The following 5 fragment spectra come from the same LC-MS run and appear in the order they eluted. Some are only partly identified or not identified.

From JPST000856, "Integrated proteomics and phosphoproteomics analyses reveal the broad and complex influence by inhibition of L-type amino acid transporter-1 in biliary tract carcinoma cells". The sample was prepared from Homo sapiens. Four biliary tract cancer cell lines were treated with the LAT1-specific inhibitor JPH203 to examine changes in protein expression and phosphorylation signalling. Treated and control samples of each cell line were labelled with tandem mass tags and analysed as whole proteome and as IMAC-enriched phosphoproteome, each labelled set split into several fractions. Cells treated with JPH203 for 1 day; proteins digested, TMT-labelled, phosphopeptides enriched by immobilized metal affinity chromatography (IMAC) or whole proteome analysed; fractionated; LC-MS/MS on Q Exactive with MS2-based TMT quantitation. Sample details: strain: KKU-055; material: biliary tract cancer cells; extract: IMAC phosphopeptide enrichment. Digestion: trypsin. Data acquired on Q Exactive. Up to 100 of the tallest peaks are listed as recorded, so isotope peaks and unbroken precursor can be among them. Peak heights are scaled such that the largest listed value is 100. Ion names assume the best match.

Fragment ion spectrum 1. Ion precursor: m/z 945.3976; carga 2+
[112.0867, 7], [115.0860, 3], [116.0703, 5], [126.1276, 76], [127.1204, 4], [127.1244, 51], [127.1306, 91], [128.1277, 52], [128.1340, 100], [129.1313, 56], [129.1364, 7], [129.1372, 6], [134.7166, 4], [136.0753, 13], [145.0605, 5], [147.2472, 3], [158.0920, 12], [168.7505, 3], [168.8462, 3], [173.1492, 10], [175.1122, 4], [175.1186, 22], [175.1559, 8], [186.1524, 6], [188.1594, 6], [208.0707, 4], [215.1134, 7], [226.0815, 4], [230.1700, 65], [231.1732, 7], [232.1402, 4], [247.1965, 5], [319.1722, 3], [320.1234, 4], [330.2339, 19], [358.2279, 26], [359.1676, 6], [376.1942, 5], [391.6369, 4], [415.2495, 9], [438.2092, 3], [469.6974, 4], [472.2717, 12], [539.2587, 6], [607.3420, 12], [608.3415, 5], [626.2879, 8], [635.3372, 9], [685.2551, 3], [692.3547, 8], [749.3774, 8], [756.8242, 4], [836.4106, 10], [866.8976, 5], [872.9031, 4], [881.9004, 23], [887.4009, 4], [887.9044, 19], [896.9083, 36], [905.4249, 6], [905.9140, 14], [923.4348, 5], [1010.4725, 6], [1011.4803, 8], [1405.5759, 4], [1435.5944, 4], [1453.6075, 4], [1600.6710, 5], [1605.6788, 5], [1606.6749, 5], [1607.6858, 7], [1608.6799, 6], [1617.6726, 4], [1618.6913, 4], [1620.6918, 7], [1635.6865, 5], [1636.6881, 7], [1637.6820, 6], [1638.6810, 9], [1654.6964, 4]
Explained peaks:
112.0867 imm(R-NH3)
126.1276 tag reporter
127.1204 tag reporter
127.1244 tag reporter
127.1306 tag reporter
128.1277 tag reporter
128.1340 tag reporter
129.1313 tag reporter
129.1364 tag reporter
129.1372 tag reporter
136.0753 imm(Y)
158.0920 y1-NH3
175.1186 y1
215.1134 y2-NH3
230.1700 whole tag
231.1732 whole tag iso1
232.1402 y2
319.1722 y3
330.2339 a1
358.2279 b1
359.1676 y4-NH3
376.1942 y4
415.2495 b2
472.2717 b3
539.2587 y5
607.3420 a4
608.3415 a4 iso1
626.2879 y6
635.3372 b4
692.3547 b5
749.3774 b6
836.4106 b7
905.4249 b8-H2O
923.4348 b8
1010.4725 b9
Best hit: [+229.1629]-QGGYGGSSSSS[+79.9663]SYGSGR
Estimated probability: 50%
Other candidates: [+229.1629]-QGGYGGSSSS[+79.9663]SSYGSGR 40%
Same sequence; the site is what is uncertain.
Measured neutral mass: 1888.781 Da

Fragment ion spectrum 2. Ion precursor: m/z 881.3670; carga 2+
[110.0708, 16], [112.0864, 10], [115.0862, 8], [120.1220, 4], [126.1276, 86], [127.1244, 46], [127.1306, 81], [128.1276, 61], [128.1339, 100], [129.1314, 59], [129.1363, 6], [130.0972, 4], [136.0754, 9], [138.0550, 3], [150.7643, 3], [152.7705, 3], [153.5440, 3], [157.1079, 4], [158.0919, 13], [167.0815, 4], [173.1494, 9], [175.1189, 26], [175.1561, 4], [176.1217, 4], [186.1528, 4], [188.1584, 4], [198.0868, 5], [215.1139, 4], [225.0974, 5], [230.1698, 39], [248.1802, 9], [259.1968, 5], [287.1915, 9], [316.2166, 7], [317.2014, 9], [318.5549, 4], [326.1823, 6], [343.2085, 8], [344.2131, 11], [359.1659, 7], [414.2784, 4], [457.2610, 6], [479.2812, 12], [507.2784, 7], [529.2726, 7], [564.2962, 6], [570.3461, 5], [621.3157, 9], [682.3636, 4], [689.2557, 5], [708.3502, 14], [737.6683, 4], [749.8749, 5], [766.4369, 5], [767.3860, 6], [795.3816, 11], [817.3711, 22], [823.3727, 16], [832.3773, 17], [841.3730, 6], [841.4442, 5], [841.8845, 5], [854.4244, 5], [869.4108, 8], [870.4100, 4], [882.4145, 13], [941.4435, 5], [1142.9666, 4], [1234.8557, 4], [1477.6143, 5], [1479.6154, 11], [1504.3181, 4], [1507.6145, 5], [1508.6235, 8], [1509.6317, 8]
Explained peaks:
112.0864 imm(R-NH3)
126.1276 tag reporter
127.1244 tag reporter
127.1306 tag reporter
128.1276 tag reporter
128.1339 tag reporter
129.1314 tag reporter
129.1363 tag reporter
136.0754 imm(Y)
157.1079 y1-H2O
158.0919 y1-NH3
175.1189 y1
176.1217 y1 iso1
215.1139 y2-NH3
230.1698 whole tag
259.1968 a1
287.1915 b1
316.2166 a2
344.2131 b2
359.1659 y4-NH3
479.2812 a3
507.2784 b3
564.2962 b4
621.3157 b5
708.3502 b6
767.3860 a7
795.3816 b7
832.3773 precursor-H3PO4++
Best hit: [+229.1629]-GGYGGSSSS[+79.9663]SSYGSGR
Estimated probability: 30%
Other candidates: [+229.1629]-GGYGGSSS[+79.9663]SSSYGSGR 25%; [+229.1629]-GGYGGSSSSS[+79.9663]SYGSGR 20%; [+229.1629]-GGYGGSSSSSS[+79.9663]YGSGR 10%
Same sequence; the site is what is uncertain.
Measured neutral mass: 1760.719 Da

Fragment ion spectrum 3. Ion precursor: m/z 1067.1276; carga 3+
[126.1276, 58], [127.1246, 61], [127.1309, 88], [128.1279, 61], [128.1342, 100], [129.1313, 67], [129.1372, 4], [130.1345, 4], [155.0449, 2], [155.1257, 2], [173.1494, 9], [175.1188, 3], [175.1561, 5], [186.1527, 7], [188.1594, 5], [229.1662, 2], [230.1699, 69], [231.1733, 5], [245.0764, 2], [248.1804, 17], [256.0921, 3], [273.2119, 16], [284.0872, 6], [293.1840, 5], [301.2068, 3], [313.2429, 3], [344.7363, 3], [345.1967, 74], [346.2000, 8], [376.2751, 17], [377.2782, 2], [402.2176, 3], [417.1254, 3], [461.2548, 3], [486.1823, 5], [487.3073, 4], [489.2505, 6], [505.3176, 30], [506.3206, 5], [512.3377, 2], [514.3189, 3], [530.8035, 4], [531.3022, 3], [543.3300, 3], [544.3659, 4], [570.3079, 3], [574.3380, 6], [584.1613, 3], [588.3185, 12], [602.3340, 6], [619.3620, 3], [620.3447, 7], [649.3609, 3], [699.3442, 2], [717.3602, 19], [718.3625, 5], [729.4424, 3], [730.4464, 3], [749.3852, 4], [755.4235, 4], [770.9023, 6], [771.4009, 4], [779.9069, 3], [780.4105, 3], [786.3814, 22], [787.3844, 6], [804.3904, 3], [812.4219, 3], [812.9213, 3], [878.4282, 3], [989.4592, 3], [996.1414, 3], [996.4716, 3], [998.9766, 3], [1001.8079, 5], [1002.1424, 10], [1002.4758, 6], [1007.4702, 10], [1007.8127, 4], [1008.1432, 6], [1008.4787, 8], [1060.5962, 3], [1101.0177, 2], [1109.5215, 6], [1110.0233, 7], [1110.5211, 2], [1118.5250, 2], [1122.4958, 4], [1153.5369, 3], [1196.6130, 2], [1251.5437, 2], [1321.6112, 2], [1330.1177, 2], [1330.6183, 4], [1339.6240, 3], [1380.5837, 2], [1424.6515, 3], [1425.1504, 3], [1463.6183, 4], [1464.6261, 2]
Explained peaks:
126.1276 tag reporter
127.1246 tag reporter
127.1309 tag reporter
128.1279 tag reporter
128.1342 tag reporter
129.1313 tag reporter
129.1372 tag reporter
130.1345 tag reporter
230.1699 whole tag
231.1733 whole tag iso1
345.1967 b1
346.2000 b1 iso1
376.2751 y1
377.2782 y1 iso1
402.2176 b2
487.3073 y2-H2O
505.3176 y2
506.3206 y2 iso1
512.3377 int. PGK[+229.1629]
602.3340 y3-H2O
620.3447 y3
699.3442 b5-H3PO4
749.3852 y4
755.4235 int. PGK[+229.1629]QD
878.4282 y5
989.4592 y6-H2O
1007.4702 y6
1008.4787 y6 iso1
1109.5215 y15-H2O++
1110.0233 y15-H2O++ iso1
1110.5211 y15-H2O++ iso2
1118.5250 y15++
1122.4958 y7
1251.5437 y8
1380.5837 y9
1463.6183 y10-H2O
1464.6261 y10-H2O iso1
Best hit: [+229.1629]-N[+0.9840]GS[+79.9663]LDS[+79.9663]PGK[+229.1629]QDTEEDEEEDEK[+229.1629]
Estimated probability: 90%
Other candidates: n/a
Elemental formula: C116[13C]12H204N27[15N]3O60P2 | Error: -0.4 ppm | Explained intensity: 71% | Bond coverage: 12 of 20 | Measured neutral mass: 3198.361 Da

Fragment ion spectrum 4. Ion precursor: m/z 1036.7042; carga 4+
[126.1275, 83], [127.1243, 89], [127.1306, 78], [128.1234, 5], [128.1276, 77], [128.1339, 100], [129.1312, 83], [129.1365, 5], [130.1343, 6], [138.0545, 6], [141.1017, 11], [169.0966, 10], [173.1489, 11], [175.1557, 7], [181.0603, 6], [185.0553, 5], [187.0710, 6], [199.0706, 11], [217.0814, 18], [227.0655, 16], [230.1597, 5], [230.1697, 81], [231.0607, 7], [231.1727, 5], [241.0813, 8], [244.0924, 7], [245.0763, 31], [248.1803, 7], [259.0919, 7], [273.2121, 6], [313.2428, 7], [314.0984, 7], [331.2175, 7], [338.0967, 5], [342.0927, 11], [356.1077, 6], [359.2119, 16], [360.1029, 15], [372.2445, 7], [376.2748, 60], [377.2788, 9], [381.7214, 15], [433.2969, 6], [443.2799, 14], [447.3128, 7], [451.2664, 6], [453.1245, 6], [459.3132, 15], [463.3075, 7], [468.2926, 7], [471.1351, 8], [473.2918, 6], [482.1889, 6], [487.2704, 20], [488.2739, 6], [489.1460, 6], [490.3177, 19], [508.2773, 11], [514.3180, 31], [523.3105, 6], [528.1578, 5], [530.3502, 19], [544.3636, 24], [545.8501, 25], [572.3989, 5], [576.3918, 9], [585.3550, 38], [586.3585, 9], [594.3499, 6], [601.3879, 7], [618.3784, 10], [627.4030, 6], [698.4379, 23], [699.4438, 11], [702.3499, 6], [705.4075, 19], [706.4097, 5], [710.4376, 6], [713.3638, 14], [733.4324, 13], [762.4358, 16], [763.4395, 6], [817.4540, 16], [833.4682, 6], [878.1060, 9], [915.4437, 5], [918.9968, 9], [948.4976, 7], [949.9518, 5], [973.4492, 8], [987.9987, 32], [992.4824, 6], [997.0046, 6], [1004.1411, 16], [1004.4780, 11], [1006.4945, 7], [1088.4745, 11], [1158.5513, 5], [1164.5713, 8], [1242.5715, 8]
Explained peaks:
126.1275 tag reporter
127.1243 tag reporter
127.1306 tag reporter
128.1234 tag reporter
128.1276 tag reporter
128.1339 tag reporter
129.1312 tag reporter
129.1365 tag reporter
130.1343 tag reporter
230.1697 whole tag
231.1727 whole tag iso1
331.2175 a1
359.2119 b1
376.2748 y1
377.2788 y1 iso1
473.2918 y2-NH3
487.2704 b2
488.2739 b2 iso1
490.3177 y2
618.3784 y3
705.4075 y4
706.4097 y4 iso1
713.3638 b4
833.4682 y5
948.4976 y6
973.4492 b6
1088.4745 b7
1164.5713 y8
Best hit: [+229.1629]-EQPEMEDANS[+79.9663]EK[+229.1629]S[+79.9663]INEENGEVSEDQSQNK[+229.1629] picked at isotope +2
Estimated probability: 75%
Other candidates: [+229.1629]-EQPEMEDANS[+79.9663]EK[+229.1629]SINEEN[+0.9840]GEVS[+79.9663]EDQSQNK[+229.1629] picked at isotope +1 5%; [+229.1629]-EQPEMEDAN[+0.9840]S[+79.9663]EK[+229.1629]SINEENGEVS[+79.9663]EDQSQNK[+229.1629] picked at isotope +1 5%
Measured neutral mass: 4142.788 Da (M+2 peak)

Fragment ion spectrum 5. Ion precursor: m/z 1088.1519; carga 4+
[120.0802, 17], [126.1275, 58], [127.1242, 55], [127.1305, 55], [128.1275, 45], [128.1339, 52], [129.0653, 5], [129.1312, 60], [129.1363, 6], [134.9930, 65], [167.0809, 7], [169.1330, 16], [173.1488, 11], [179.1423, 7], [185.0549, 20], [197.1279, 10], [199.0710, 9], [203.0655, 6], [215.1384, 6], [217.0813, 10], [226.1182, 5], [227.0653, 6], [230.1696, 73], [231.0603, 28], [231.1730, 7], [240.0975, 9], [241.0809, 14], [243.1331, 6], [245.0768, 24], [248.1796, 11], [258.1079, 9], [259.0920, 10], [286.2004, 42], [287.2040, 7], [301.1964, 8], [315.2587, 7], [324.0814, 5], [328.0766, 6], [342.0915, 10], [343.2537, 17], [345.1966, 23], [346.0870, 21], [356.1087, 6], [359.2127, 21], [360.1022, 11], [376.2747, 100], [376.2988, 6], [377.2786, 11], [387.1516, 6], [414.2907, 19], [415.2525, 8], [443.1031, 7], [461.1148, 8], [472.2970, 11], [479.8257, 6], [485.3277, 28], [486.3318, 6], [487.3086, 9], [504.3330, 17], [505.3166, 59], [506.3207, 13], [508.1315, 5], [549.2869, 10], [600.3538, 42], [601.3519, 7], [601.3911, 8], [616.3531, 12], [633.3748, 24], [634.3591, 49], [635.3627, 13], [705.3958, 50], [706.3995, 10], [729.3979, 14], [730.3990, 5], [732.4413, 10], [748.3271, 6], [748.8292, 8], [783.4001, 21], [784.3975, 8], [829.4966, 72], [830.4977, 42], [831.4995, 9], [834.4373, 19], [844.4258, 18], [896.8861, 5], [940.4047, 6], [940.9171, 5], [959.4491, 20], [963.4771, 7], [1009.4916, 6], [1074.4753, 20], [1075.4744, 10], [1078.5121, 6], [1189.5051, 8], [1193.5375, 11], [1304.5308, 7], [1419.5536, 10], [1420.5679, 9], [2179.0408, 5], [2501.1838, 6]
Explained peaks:
120.0802 imm(F)
126.1275 tag reporter
127.1242 tag reporter
127.1305 tag reporter
128.1275 tag reporter
128.1339 tag reporter
129.1312 tag reporter
129.1363 tag reporter
230.1696 whole tag
231.1730 whole tag iso1
315.2587 a1
343.2537 b1
414.2907 b2
485.3277 b3
486.3318 b3 iso1
600.3538 b4
601.3519 b4 iso1
729.3979 b5
730.3990 b5 iso1
844.4258 b6
959.4491 b7
1074.4753 b8
1075.4744 b8 iso1
1189.5051 b9
1304.5308 b10
1419.5536 b11
1420.5679 b11 iso1
Best hit: [+229.1629]-LAADEDDDDDDEEDDDEDDDDDDFDDEEAEEK[+229.1629]AP
Estimated probability: 90%
Other candidates: n/a
Elemental formula: C166[13C]8H247N37[15N]2O91 | Error: -7.4 ppm | Explained intensity: 37% | Bond coverage: 11 of 33 | Measured neutral mass: 4348.578 Da